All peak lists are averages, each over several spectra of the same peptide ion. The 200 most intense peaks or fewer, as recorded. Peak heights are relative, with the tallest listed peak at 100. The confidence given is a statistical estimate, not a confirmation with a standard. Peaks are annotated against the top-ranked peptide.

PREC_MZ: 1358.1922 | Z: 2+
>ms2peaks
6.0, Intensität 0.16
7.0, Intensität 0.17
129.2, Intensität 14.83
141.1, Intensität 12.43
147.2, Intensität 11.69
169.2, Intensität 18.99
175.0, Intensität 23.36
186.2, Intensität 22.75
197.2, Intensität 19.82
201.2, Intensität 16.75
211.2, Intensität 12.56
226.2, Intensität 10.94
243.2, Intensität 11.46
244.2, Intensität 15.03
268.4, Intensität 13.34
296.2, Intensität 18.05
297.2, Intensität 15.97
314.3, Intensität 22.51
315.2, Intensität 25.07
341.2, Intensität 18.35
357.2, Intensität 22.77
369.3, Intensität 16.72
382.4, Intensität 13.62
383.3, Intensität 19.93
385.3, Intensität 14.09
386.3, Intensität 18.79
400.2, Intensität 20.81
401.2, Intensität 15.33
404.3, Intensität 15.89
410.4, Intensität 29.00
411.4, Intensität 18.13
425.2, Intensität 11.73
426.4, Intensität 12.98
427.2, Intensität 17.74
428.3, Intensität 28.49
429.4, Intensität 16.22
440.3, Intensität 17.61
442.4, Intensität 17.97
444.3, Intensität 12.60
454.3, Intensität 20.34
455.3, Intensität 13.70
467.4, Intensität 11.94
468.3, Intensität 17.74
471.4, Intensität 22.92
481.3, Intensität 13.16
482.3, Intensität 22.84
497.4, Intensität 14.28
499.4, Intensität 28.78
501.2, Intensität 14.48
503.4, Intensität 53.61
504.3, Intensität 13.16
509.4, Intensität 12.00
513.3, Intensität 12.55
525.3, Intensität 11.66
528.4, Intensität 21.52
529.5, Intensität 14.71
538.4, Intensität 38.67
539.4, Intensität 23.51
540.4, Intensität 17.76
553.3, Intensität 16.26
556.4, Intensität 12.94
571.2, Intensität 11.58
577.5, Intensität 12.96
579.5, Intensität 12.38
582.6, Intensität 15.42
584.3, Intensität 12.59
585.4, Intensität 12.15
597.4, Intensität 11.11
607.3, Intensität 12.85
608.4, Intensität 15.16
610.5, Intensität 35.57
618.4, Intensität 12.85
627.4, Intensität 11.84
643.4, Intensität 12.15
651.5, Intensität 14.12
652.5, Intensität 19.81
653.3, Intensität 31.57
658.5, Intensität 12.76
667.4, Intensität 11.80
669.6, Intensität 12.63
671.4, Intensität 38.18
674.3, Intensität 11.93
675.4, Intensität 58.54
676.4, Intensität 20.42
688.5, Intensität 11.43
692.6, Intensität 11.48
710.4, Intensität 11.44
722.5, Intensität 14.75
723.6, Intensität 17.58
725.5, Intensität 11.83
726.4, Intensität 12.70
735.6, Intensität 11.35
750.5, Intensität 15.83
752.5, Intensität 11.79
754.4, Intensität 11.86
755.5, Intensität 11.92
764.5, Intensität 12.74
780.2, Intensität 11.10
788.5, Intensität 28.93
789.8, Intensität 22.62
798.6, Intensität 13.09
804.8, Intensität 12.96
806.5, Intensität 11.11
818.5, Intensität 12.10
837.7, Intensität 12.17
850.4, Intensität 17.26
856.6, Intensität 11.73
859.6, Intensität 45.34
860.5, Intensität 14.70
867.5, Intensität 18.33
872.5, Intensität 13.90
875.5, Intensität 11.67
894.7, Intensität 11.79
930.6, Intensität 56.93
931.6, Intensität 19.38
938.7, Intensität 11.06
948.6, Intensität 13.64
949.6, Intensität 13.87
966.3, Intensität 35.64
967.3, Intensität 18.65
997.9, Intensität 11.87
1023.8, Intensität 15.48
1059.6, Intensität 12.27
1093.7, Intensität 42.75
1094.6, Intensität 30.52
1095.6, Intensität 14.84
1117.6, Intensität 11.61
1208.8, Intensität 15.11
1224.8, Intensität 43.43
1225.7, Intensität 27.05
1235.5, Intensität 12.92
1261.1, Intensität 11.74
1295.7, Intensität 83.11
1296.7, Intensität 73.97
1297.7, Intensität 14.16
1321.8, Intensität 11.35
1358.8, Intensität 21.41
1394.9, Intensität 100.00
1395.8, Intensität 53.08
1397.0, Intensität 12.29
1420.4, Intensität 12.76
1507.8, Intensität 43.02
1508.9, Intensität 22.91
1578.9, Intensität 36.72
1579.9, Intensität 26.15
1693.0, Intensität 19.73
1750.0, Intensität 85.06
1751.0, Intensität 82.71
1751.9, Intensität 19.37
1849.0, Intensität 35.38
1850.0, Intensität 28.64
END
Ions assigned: y4 = 404.3; y5 = 503.4; y6 = 618.4; y7 = 675.4; y8 = 788.5; y9 = 859.6; y10 = 930.6; y11 = 1093.7; y12 = 1224.8; y13 = 1295.7; y14 = 1394.9; y15 = 1507.8; y16 = 1578.9; y17 = 1693.0; y18 = 1750.0; y18++ = 875.5; y19 = 1849.0; b3 = 186.2; b4 = 315.2; b5 = 428.3; b6 = 499.4; b7 = 556.4; b8 = 671.4; b10 = 867.5; b14 = 1208.8; b15 = 1321.8; y4-H2O = 386.3; b5-H2O = 410.4; b6-H2O = 481.3; b7-H2O = 538.4; b8-H2O = 653.3; b9-H2O = 750.5; b11-H2O = 948.6; a6 = 471.4; a7 = 528.4; a8 = 643.4; a11 = 938.7; y5 13C = 504.3; y7 13C = 676.4; y9 13C = 860.5; y10 13C = 931.6; y11 13C = 1094.6; y12 13C = 1225.7; y13 13C = 1296.7; y14 13C = 1395.8; y15 13C = 1508.9; y16 13C = 1579.9; y18 13C = 1751.0; y19 13C = 1850.0
First choice: GGAELAGDPVVGNAIVAMYAALGDVASAR, probability 99%
Modifications: none
Theoretical neutral mass: 2714.3698 Da
Intensity explained: 52%
Stretches of unproven order: G1-A3, P9-V10, A26-R29

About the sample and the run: Origin (species): Zea mays. Frag. method: HCD. The fragment scans are low resolution (about ±0.5 m/z).